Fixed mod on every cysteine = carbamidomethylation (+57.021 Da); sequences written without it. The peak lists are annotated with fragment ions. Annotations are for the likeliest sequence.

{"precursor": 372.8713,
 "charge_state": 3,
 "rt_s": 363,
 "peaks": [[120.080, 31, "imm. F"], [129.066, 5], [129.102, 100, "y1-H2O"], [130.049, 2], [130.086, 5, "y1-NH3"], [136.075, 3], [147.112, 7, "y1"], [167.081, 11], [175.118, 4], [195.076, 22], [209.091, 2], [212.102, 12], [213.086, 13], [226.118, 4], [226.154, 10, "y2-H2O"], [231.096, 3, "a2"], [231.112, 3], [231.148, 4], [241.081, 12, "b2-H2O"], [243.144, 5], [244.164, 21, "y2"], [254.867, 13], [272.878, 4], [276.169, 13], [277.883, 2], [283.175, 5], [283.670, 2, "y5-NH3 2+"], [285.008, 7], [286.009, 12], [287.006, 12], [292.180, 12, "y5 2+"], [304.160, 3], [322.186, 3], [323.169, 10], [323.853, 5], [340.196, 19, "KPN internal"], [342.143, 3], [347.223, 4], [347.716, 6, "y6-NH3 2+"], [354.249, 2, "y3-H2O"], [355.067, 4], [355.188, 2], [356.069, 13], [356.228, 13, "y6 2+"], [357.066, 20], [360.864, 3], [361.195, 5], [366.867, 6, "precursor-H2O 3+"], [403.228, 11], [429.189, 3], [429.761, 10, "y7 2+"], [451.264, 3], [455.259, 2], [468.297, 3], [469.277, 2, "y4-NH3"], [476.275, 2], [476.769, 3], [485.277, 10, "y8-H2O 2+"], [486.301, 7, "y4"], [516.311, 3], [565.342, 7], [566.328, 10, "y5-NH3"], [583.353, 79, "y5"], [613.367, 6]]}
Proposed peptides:
- EEFKPNKPK | 0.99
Theoretical neutral mass: 1115.5975 Da | From protein: 5'-3' exoribonuclease 2 (XRN2, Q9H0D6) | Location: 253-261 | Organism: Homo sapiens | Order not fixed by the main ion series: N6-K7

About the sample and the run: The sample analysed here came from Homo sapiens. The sample: run type: fraction series; strain: HEK293; material: cells; dose: 1 mg peptide; fraction: 06. The digestion used trypsin. The data were collected using HCD fragmentation.